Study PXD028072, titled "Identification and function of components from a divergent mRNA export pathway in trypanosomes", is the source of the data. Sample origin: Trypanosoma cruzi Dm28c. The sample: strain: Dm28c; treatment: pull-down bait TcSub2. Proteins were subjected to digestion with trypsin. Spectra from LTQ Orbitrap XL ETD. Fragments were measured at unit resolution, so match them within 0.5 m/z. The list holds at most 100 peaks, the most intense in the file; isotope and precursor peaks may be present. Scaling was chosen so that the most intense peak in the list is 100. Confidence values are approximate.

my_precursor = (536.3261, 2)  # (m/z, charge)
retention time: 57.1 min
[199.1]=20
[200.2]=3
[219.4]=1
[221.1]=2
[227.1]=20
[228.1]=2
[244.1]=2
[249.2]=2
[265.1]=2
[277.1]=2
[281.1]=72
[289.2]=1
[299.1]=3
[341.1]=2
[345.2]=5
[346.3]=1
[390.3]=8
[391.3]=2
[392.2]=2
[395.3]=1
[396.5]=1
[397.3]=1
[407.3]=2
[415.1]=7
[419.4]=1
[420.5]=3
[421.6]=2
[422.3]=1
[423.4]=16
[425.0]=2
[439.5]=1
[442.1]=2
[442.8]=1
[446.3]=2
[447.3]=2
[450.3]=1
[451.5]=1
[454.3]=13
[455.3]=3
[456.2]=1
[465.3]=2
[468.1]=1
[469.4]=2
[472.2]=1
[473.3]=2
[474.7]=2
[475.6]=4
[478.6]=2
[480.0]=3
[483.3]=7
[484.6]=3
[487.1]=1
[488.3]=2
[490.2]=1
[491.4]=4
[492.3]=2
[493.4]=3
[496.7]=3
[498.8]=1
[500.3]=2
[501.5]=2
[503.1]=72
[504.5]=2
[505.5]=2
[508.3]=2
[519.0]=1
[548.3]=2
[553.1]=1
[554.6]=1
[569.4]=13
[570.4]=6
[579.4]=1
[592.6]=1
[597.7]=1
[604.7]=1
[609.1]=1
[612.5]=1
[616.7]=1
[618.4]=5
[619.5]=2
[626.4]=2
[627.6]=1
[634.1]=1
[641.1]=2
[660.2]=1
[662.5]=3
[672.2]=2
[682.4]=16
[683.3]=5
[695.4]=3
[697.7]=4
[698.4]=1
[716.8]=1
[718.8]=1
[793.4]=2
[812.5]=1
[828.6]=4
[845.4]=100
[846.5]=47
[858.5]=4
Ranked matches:
1. LIYLDPLPK | near certain
Formula: C53H86N10O13
Calculated monoisotopic mass: 1070.6376 Da
Precursor mass error: +0.1 ppm
Matched intensity: 60%
Cleavages seen: 5 of 8
Protein match: Uncharacterized protein (TCDM_08375, V5ASD7)
Position in protein: 56-64
Protein's organism: Trypanosoma cruzi
Observed mass: 1070.638 Da
Peak labels: 845.4 -> y7; 503.1 -> b4; 846.5 -> y7 13C; 227.1 -> b2; 199.1 -> a2; 423.4 -> y7^2+; 682.4 -> y6; 569.4 -> y5; 454.3 -> y4; 390.3 -> b3; 570.4 -> y5 13C; 618.4 -> b5; 683.3 -> y6 13C; 455.3 -> y4 13C; 244.1 -> y2; 619.5 -> b5 13C; 391.3 -> b3 13C